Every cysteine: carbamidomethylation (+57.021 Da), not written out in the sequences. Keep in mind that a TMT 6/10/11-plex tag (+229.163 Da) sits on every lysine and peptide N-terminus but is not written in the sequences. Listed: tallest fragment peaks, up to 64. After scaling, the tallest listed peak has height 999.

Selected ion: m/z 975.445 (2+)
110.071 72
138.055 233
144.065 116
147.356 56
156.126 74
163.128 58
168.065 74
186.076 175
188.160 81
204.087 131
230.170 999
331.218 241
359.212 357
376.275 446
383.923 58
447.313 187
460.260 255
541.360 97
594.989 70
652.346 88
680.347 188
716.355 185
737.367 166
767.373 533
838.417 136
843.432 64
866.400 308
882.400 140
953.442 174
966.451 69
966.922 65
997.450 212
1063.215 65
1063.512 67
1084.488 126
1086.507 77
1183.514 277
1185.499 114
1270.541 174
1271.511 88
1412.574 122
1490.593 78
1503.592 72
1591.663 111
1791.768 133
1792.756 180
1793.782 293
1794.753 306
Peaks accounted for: none made
Candidate: no confident match

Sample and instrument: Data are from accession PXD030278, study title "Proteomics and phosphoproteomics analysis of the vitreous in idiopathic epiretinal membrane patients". The sample material stems from Homo sapiens. The sample: material: vitreous humor. Proteolytic enzyme: trypsin. Spectra were recorded on Orbitrap Exploris 480 using HCD fragmentation.